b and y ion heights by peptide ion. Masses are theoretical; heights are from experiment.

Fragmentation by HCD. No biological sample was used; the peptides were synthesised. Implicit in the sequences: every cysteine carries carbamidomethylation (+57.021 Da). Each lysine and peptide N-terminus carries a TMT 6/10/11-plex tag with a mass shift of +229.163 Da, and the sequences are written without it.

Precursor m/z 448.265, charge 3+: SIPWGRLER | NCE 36
<pre>
[175.119, 400] [y1]
[287.177, 10] [y4 2+]
[304.162, 40] [y2]
[315.688, 30] [y5 2+]
[317.202, 280] [b1]
[408.727, 20] [y6 2+]
[417.246, 130] [y3]
[430.286, 1000] [b2]
[457.254, 290] [y7 2+]
[463.774, 90] [b6 2+]
[513.796, 60] [y8 2+]
[520.316, 30] [b7 2+]
[527.339, 20] [b3]
[584.837, 150] [b8 2+]
[630.368, 30] [y5]
[713.418, 30] [b4]
[770.440, 20] [b5]
[816.448, 20] [y6]
[913.500, 80] [y7]
</pre>

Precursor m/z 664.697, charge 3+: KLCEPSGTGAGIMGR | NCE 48
<pre>
[175.119, 1000] [y1]
[232.140, 190] [y2]
[294.218, 460] [b1 2+]
[350.760, 240] [b2 2+]
[363.181, 150] [y3]
[430.775, 400] [b3 2+]
[476.265, 80] [y4]
[495.296, 410] [b4 2+]
[533.286, 150] [y5]
[543.823, 120] [b5 2+]
[587.339, 130] [b6 2+]
[587.428, 270] [b1]
[604.324, 100] [y6]
[615.849, 160] [b7 2+]
[661.345, 200] [y7]
[666.373, 130] [b8 2+]
[694.884, 210] [b9 2+]
[700.512, 70] [b2]
[730.403, 50] [b10 2+]
[762.393, 60] [y8]
[819.414, 160] [y9]
[906.446, 170] [y10]
[989.585, 60] [b4]
[1003.499, 330] [y11]
[1292.572, 40] [y13]
</pre>

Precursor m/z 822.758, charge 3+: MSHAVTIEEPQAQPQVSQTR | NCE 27
<pre>
[175.119, 20] [y1]
[276.167, 40] [y2]
[293.154, 90] [b3 2+]
[328.673, 240] [b4 2+]
[361.211, 10] [b1]
[378.207, 240] [b5 2+]
[404.225, 40] [y3]
[408.222, 200] [y7 2+]
[428.731, 560] [b6 2+]
[448.243, 10] [b2]
[472.251, 10] [y8 2+]
[485.273, 110] [b7 2+]
[491.257, 250] [y4]
[549.794, 630] [b8 2+]
[585.302, 80] [b3]
[590.326, 80] [y5]
[614.316, 830] [b9 2+]
[620.326, 790] [y11 2+]
[656.339, 140] [b4]
[662.842, 100] [b10 2+]
[684.847, 20] [y12 2+]
[718.384, 60] [y6]
[726.871, 180] [b11 2+]
[755.407, 230] [b5]
[762.390, 170] [b12 2+]
[815.437, 1000] [y7]
[826.419, 140] [b13 2+]
[856.455, 110] [b6]
[943.496, 180] [y8]
[969.539, 90] [b7]
[1014.533, 170] [y9]
[1098.582, 100] [b8]
[1142.591, 40] [y10]
[1227.624, 330] [b9]
[1239.644, 370] [y11]
[1368.687, 50] [y12]
[1497.729, 30] [y13]
[1651.831, 10] [b13]
</pre>

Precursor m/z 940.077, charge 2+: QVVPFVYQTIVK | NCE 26
<pre>
[358.229, 180] [b1]
[376.276, 200] [y1]
[457.297, 310] [b2]
[475.344, 120] [y2]
[556.366, 1000] [b3]
[588.428, 50] [y3]
[662.397, 40] [y9 2+]
[689.476, 60] [y4]
[711.932, 20] [y10 2+]
[800.487, 60] [b5]
[817.534, 50] [y5]
[899.555, 120] [b6]
[980.598, 130] [y6]
[1062.619, 50] [b7]
[1079.666, 40] [y7]
[1190.677, 40] [b8]
[1291.725, 30] [b9]
[1323.787, 750] [y9]
[1404.809, 50] [b10]
[1422.856, 120] [y10]
[1503.877, 60] [b11]
[1521.924, 90] [y11]
</pre>

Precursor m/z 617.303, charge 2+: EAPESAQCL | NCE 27
<pre>
[132.102, 30] [y1]
[292.133, 990] [y2]
[359.213, 40] [b1]
[420.191, 140] [y3]
[430.250, 170] [b2]
[491.228, 30] [y4]
[578.260, 20] [y5]
[656.345, 280] [b4]
[743.377, 320] [b5]
[804.356, 30] [y7]
[814.414, 610] [b6]
[942.473, 1000] [b7]
</pre>

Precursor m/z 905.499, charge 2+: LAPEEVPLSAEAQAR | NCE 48
<pre>
[175.119, 350] [y1]
[246.156, 90] [y2]
[343.254, 1000] [b1]
[374.215, 40] [y3]
[414.291, 470] [b2]
[445.252, 220] [y4]
[511.344, 10] [b3]
[574.294, 30] [y5]
[640.387, 140] [b4]
[645.331, 30] [y6]
[732.363, 30] [y7]
[769.429, 240] [b5]
[845.448, 10] [y8]
[868.498, 70] [b6]
[942.500, 70] [y9]
[1041.569, 30] [y10]
[1170.611, 10] [y11]
</pre>

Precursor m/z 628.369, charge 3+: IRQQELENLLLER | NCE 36
<pre>
[175.119, 590] [y1]
[250.181, 90] [b2 2+]
[304.162, 70] [y2]
[314.211, 80] [b3 2+]
[343.254, 70] [b1]
[378.240, 50] [b4 2+]
[417.246, 170] [y3]
[442.761, 280] [b5 2+]
[499.303, 100] [b6 2+]
[530.330, 240] [y4]
[563.825, 320] [b7 2+]
[564.817, 10] [y9 2+]
[620.846, 1000] [b8 2+]
[627.414, 40] [b3]
[643.414, 150] [y5]
[677.388, 790] [b9 2+]
[733.930, 440] [b10 2+]
[757.457, 300] [y6]
[770.926, 50] [y12 2+]
[790.472, 130] [b11 2+]
[854.993, 200] [b12 2+]
[884.515, 50] [b5]
[886.499, 280] [y7]
[999.583, 250] [y8]
[1126.642, 30] [b7]
[1128.626, 90] [y9]
[1240.685, 80] [b8]
[1256.684, 50] [y10]
[1353.769, 40] [b9]
[1384.743, 30] [y11]
[1466.853, 20] [b10]
</pre>

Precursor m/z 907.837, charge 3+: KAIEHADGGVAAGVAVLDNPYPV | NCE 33
<pre>
[215.139, 950] [y2]
[378.202, 20] [y3]
[450.800, 40] [b4 2+]
[475.255, 40] [y4]
[519.329, 60] [b5 2+]
[554.848, 60] [b6 2+]
[587.428, 50] [b1]
[612.361, 190] [b7 2+]
[640.872, 40] [b8 2+]
[669.383, 210] [b9 2+]
[718.917, 380] [b10 2+]
[754.435, 420] [b11 2+]
[789.954, 360] [b12 2+]
[818.465, 1000] [b13 2+]
[867.999, 530] [b14 2+]
[900.592, 70] [b4]
[903.517, 920] [b15 2+]
[953.052, 360] [b16 2+]
[1009.594, 70] [b17 2+]
[1037.651, 40] [b5]
[1067.107, 150] [b18 2+]
[1108.688, 30] [b6]
[1124.129, 250] [b19 2+]
[1223.715, 80] [b7]
[1507.863, 30] [b11]
</pre>

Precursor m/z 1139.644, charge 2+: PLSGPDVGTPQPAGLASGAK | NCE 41
<pre>
[327.223, 60] [b1]
[376.276, 490] [y1]
[440.307, 660] [b2]
[447.313, 160] [y2]
[504.334, 310] [y3]
[527.339, 520] [b3]
[584.361, 280] [b4]
[591.366, 470] [y4]
[662.403, 330] [y5]
[681.413, 30] [b5]
[775.488, 70] [y6]
[796.440, 1000] [b6]
[832.509, 230] [y7]
[895.509, 190] [b7]
[903.546, 40] [y8]
[952.530, 200] [b8]
[1000.599, 510] [y9]
[1053.578, 150] [b9]
[1128.657, 20] [y10]
[1225.710, 130] [y11]
[1278.689, 50] [b11]
[1383.779, 20] [y13]
</pre>

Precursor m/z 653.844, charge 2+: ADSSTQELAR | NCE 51
<pre>
[175.119, 1000] [y1]
[246.156, 130] [y2]
[301.207, 190] [b1]
[359.240, 190] [y3]
[416.234, 560] [b2]
[488.283, 40] [y4]
[503.266, 310] [b3]
[590.298, 320] [b4]
[616.341, 30] [y5]
[691.346, 160] [b5]
[717.389, 30] [y6]
[819.405, 120] [b6]
[891.453, 70] [y8]
[948.447, 40] [b7]
</pre>

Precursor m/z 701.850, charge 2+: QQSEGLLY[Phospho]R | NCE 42
<pre>
[175.119, 1000] [y1]
[358.229, 710] [b1]
[418.149, 170] [y2]
[486.287, 340] [b2]
[531.233, 110] [y3]
[573.319, 160] [b3]
[644.317, 60] [y4]
[701.338, 420] [y5]
[702.362, 560] [b4]
[759.383, 640] [b5]
[830.381, 40] [y6]
[872.468, 360] [b6]
[917.413, 120] [y7]
[985.552, 100] [b7]
</pre>

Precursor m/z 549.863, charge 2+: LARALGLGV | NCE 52
<pre>
[118.086, 400] [y1]
[175.108, 509] [y2]
[288.192, 55] [y3]
[321.218, 73] [b4 2+]
[343.254, 1000] [b1]
[345.213, 18] [y4]
[377.760, 36] [b5 2+]
[406.271, 109] [b6 2+]
[414.291, 691] [b2]
[570.393, 91] [b3]
[641.430, 18] [b4]
[685.436, 36] [y7]
[756.473, 36] [y8]
[811.535, 36] [b6]
</pre>